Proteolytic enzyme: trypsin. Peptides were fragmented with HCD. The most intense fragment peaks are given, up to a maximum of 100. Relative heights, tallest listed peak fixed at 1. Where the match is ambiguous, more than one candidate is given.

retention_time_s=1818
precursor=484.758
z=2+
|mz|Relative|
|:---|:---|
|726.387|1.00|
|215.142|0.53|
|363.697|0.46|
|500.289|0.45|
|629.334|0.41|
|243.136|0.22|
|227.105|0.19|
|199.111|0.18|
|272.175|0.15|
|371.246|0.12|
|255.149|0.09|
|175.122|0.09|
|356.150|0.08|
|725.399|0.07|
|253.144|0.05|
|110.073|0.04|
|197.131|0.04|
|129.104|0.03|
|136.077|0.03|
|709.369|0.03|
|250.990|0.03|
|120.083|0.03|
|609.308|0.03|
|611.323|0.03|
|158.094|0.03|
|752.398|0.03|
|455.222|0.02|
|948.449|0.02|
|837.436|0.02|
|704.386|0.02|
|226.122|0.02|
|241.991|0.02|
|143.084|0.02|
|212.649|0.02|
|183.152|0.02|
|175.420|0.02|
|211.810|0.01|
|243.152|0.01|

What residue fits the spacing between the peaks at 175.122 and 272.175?
The gap amounts to 97.053; the matching residue is proline (P) at residue mass 97.053.

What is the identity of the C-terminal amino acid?
Residue: arginine (R).

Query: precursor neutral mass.
The expression (m/z − 1.00728) × 2 evaluates to 967.501 Da.

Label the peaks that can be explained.
158.094 (y1-NH3+); 175.122 (y1+); 197.131 (internal VP); 199.111 (internal EP-CO); 215.142 (a2+); 227.105 (internal EP); 243.136 (b2+); 255.149 (y2-NH3+); 272.175 (y2+); 356.150 (internal EPQ(+0.98)); 363.697 (y6++); 371.246 (y3+); 455.222 (internal PQ(+0.98)EV); 500.289 (y4+); 611.323 (y5-H2O+); 629.334 (y5+); 726.387 (y6+)

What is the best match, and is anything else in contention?
LEPQ(+0.98)EVPR - confident

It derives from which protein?
NF-kappa-B inhibitor alpha (NFKBIA, P25963), residues 54 to 61.

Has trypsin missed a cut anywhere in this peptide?
None were missed.